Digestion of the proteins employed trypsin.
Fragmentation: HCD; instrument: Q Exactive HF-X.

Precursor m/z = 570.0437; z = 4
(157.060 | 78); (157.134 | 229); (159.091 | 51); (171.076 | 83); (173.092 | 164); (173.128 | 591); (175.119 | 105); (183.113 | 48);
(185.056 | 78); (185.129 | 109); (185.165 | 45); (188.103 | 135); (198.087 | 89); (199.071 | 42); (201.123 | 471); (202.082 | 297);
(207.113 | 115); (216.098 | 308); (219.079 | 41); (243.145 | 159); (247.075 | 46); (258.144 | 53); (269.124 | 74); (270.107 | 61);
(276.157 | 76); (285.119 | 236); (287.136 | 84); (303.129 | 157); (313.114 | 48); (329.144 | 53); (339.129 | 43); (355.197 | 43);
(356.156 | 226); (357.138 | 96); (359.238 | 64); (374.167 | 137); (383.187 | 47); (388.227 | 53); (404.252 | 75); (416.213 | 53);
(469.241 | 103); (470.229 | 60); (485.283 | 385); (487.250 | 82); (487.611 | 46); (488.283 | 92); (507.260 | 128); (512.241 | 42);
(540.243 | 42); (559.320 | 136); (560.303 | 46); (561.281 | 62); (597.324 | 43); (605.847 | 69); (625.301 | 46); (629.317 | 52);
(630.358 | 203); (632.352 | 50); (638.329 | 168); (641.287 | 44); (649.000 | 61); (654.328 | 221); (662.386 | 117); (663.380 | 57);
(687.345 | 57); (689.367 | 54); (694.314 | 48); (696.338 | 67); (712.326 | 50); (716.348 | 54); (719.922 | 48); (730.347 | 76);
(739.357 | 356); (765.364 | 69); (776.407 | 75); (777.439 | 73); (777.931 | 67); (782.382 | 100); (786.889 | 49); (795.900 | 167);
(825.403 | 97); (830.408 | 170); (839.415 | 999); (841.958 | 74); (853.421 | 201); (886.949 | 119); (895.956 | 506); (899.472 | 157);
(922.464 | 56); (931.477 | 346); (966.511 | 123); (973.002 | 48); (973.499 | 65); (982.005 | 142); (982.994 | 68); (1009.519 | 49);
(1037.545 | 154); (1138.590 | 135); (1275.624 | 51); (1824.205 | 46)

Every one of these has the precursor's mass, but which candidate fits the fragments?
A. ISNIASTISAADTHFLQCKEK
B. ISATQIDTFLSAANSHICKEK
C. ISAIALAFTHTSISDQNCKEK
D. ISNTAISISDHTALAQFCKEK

ISNTAISISDHTALAQFCKEK, labeled D.

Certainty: confident
What each peak is:
| m/z | ion |
|---|---|
| 157.13 | int(AI-CO) |
| 173.09 | int(TA) |
| 173.13 | a2 |
| 183.11 | b2-H2O |
| 185.13 | int(AI) |
| 188.10 | int(NT-CO) |
| 198.09 | int(NT-H2O) |
| 201.12 | b2 |
| 202.08 | int(SN) |
| 216.10 | int(NT) |
| 258.14 | y2-H2O |
| 269.12 | int(NTA-H2O) |
| 276.16 | y2 |
| 285.12 | int(SNT-H2O) |
| 287.14 | int(NTA) |
| 303.13 | int(SNT) |
| 374.17 | int(SNTA) |
| 383.19 | y6-NH3++ |
| 404.25 | y3 |
| 416.21 | b4 |
| 469.24 | b5-H2O |
| 470.23 | b5-NH3 |
| 487.25 | b5 |
| 507.26 | y4 |
| 561.28 | b11-H2O++ |
| 629.32 | y11-H2O++ |
| 638.33 | y11++ |
| 654.33 | y5 |
| 730.35 | y13-H2O++ |
| 739.36 | y13++ |
| 765.36 | y6-NH3 |
| 782.38 | y6 |
| 786.89 | y14-H2O++ |
| 795.90 | y14++ |
| 830.41 | y15-H2O++ |
| 839.42 | y15++ |
| 853.42 | y7 |
| 886.95 | y16-H2O++ |
| 895.96 | y16++ |
| 922.46 | y17-H2O++ |
| 931.48 | y17++ |
| 966.51 | y8 |
| 973.00 | y18-H2O++ |
| 973.50 | y18-NH3++ |
| 982.01 | y18++ |
| 1037.55 | y9 |
| 1138.59 | y10 |